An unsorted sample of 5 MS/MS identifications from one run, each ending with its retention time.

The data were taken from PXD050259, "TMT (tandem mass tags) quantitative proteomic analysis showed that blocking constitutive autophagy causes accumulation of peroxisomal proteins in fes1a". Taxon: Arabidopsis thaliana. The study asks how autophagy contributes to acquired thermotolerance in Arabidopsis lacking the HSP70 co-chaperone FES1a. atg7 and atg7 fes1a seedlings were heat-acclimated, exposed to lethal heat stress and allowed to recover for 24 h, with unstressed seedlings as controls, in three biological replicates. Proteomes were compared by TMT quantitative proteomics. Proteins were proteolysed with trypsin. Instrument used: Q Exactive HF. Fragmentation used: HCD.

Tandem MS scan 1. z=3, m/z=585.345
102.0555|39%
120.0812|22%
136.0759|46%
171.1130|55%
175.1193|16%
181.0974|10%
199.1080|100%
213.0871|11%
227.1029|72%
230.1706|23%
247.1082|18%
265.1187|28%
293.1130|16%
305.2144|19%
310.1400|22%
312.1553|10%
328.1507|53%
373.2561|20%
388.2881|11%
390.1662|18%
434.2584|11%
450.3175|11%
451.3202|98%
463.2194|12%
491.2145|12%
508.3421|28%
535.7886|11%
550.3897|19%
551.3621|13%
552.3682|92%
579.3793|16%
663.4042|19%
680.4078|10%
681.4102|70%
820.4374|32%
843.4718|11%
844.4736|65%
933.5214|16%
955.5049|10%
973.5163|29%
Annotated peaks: 451.3202 [y1 +K(+304.21)] | 508.3421 [y2 +G] | 579.3793 [y3 +A] | 434.2584 [b1 +(+304.21)-E] | 820.4374 [b5] | 933.5214 [b6 +I] | 102.0555 [imm(E)] | 305.2144 [whole tag]
Candidate: (+304.21)-ELTN(+0.98)GILEAGK(+304.21)
Chance of being right: 0.95
tR = 63.5 min

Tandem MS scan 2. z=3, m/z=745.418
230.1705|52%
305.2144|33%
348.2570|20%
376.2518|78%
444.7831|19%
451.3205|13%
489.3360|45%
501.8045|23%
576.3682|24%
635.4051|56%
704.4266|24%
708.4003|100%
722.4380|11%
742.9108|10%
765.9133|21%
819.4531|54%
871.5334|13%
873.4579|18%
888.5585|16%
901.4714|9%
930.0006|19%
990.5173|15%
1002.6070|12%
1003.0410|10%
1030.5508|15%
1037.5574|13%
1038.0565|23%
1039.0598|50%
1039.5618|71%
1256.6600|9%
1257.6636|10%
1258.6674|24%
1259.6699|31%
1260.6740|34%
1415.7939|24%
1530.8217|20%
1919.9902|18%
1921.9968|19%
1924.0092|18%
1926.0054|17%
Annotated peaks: 451.3205 [y1 +K(+304.21)] | 635.4051 [y3 +PS] | 888.5585 [y5 +PR] | 444.7831 [y5^2] | 1002.6070 [y6 +N] | 501.8045 [y6^2] | 1415.7939 [y10] | 708.4003 [y10^2] | 1530.8217 [y11 +N(+0.98)] | 765.9133 [y11^2] | 873.4579 [y13^2 +SQ] | 930.0006 [y14^2 +L] | 376.2518 [b1 +(+304.21)-A] | 489.3360 [b2 +L] | 576.3682 [b3 +S] | 704.4266 [b4 +Q] | 819.4531 [b5 +N(+0.98)] | 990.5173 [b7 +GN] | 871.5334 [y5-17] | 348.2570 [a1] | 305.2144 [whole tag]
Candidate: (+304.21)-ALSQN(+0.98)GNIENPRPSK(+304.21)
Chance of being right: 0.99
tR = 36.8 min

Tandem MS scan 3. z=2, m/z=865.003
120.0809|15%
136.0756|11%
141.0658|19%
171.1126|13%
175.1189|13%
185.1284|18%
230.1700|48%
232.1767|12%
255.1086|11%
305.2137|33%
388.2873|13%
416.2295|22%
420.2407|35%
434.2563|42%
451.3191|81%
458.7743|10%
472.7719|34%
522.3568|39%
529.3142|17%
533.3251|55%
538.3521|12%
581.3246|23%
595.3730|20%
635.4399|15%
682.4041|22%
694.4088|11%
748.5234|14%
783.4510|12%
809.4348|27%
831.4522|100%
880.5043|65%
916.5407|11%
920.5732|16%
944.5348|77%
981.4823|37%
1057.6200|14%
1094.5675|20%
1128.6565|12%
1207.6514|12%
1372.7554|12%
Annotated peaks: 451.3191 [y1 +K(+304.21)] | 522.3568 [y2 +A] | 635.4399 [y3 +I] | 748.5234 [y4 +L] | 920.5732 [y6 +GD] | 434.2563 [b1 +(+304.21)-E] | 581.3246 [b2 +F] | 694.4088 [b3 +L] | 809.4348 [b4 +N(+0.98)] | 981.4823 [b6 +GD] | 1094.5675 [b7 +L] | 1207.6514 [b8 +I] | 120.0809 [imm(F)] | 305.2137 [whole tag]
Candidate: (+304.21)-EFLN(+0.98)GDLIAK(+304.21)
Chance of being right: 0.99
tR = 76.3 min

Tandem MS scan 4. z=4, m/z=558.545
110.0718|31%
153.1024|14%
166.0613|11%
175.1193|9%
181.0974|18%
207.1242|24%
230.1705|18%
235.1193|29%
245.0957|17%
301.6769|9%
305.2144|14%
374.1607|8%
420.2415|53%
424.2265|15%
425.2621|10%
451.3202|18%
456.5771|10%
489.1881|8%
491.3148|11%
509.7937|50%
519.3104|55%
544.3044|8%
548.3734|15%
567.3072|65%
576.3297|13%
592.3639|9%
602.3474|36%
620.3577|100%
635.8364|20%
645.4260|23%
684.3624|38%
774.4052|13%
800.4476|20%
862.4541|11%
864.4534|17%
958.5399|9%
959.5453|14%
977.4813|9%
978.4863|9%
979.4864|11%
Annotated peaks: 451.3202 [y1 +K(+304.21)] | 548.3734 [y2 +P] | 645.4260 [y3 +P] | 509.7937 [y6^2 +GC(+57.02)R] | 567.3072 [y7^2 +N(+0.98)] | 635.8364 [y8^2 +H] | 424.2265 [y8^3] | 684.3624 [y9^2 +P] | 456.5771 [y9^3] | 420.2415 [b1 +(+304.21)-D] | 519.3104 [b2 +V] | 620.3577 [b3 +T] | 864.4534 [b5 +PM(+15.99)] | 602.3474 [b3-18] | 800.4476 [b5-64] | 491.3148 [a2] | 592.3639 [a3] | 207.1242 [internal-PH-28] | 235.1193 [internal-PH] | 245.0957 [internal-PM(+15.99)] | 374.1607 [internal-GC(+57.02)R] | 489.1881 [internal-N(+0.98)GC(+57.02)R] | 110.0718 [imm(H)] | 305.2144 [whole tag]
Candidate: (+304.21)-DVTPM(+15.99)PHN(+0.98)GC(+57.02)RPPK(+304.21)
Chance of being right: 0.99
tR = 25.4 min

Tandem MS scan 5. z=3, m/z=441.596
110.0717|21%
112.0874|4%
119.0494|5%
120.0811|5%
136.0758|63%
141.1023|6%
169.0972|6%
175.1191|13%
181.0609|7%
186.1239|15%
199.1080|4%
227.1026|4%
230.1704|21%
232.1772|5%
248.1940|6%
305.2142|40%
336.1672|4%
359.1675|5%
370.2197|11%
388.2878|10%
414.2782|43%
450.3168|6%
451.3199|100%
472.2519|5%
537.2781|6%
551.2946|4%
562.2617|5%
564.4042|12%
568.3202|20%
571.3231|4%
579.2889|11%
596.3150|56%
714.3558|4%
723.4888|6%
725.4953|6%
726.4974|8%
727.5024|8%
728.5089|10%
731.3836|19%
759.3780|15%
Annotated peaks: 451.3199 [y1 +K(+304.21)] | 564.4042 [y2 +L] | 370.2197 [b3 +NVR] | 596.3150 [b5 +PE] | 759.3780 [b6 +Y] | 579.2889 [b5-17] | 186.1239 [a2] | 568.3202 [a5] | 731.3836 [a6] | 199.1080 [internal-PE-28] | 227.1026 [internal-PE] | 112.0874 [imm(R-17)] | 136.0758 [imm(Y)] | 305.2142 [whole tag]
Candidate: NVRPEYLK(+304.21)
Chance of being right: 0.95
tR = 28.5 min